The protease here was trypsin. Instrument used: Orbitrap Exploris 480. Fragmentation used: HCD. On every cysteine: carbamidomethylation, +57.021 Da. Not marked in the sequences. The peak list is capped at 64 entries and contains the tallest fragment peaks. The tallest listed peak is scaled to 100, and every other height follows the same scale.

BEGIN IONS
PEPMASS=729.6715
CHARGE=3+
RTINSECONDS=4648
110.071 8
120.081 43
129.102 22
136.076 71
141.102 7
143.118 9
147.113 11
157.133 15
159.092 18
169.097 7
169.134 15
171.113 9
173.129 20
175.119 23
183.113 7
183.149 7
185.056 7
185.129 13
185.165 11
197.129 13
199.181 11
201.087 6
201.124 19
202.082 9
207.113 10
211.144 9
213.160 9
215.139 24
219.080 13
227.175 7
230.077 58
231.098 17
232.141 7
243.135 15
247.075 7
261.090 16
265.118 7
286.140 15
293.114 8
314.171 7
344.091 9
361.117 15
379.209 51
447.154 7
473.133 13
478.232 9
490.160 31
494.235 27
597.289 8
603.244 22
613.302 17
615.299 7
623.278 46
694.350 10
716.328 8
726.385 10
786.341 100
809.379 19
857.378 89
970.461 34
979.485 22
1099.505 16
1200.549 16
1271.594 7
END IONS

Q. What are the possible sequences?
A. {"DNMEILGDVTELAYEDFGR": 0.99}

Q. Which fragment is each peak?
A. y6 786.341, y7 857.378, immonium Y 136.076, b2 230.077, y3 379.209, y5 623.278, immonium F 120.081, y8 970.461, b4 490.160, y4 494.235, int. EI-CO 215.139, y1 175.119, b5 603.244, int. VT-CO 173.129, int. VT 201.124, int. TE 231.098, y10 1200.549, y9 1099.505, int. ME 261.090, b3 361.117, int. LGD 286.140, int. EI 243.135, int. LA-CO 157.133, b4-NH3 473.133, int. LA 185.129, int. IL-CO 199.181, a2 202.082, int. LG-CO 143.118, int. LG 171.113, b3-NH3 344.091, int. YE 293.114, b6 716.328, int. YE-CO 265.118, int. VT-H2O 183.113, y2 232.141, int. ELA 314.171, int. IL 227.175

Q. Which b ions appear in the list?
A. b2, b3, b4, b5 and b6.